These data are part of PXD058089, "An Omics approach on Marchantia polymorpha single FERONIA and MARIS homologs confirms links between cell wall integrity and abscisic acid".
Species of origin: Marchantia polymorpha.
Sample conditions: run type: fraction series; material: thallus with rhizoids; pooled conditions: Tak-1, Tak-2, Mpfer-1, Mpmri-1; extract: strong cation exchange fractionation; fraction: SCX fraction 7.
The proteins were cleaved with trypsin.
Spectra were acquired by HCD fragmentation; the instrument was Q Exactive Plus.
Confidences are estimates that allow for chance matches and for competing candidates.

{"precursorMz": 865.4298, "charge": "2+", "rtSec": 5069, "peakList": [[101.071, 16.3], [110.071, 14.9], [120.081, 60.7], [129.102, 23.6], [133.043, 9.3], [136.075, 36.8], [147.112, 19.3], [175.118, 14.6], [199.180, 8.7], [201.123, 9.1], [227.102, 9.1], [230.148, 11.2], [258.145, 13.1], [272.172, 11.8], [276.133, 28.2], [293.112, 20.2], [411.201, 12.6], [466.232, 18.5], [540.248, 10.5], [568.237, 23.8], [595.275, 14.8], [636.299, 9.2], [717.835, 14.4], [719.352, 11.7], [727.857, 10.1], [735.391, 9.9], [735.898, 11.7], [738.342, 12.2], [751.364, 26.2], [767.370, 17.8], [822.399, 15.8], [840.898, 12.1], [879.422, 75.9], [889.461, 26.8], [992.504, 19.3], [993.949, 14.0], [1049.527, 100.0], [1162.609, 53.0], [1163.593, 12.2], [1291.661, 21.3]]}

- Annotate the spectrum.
  101.07 = a2, 120.08 = imm. F, 129.10 = y1-H2O, 136.08 = imm. Y, 147.11 = y1, 230.15 = y2-H2O, 276.13 = b3, 293.11 = YE internal, 466.23 = y4, 568.24 = b5, 595.28 = y5, 719.35 = y14-NH3^2+, 727.86 = y14^2+, 738.34 = b7, 751.36 = y7, 822.40 = y8, 879.42 = y9, 992.50 = y10, 1049.53 = y11, 1162.61 = y12, 1291.66 = y13

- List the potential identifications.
  1) AGFYEIGIGAGVESMTK [0.99]

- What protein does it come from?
  acetyl-CoA C-acyltransferase (AXG93_4085s1170, A0A176WKD8), residues 218 to 234.

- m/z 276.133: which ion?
  The annotation at m/z 276.133 is b3, which stands for the first 3 residues (AGF), charge 1+.

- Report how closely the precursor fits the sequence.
  The m/z should be 865.4269 in theory, so the error is +3.3 ppm.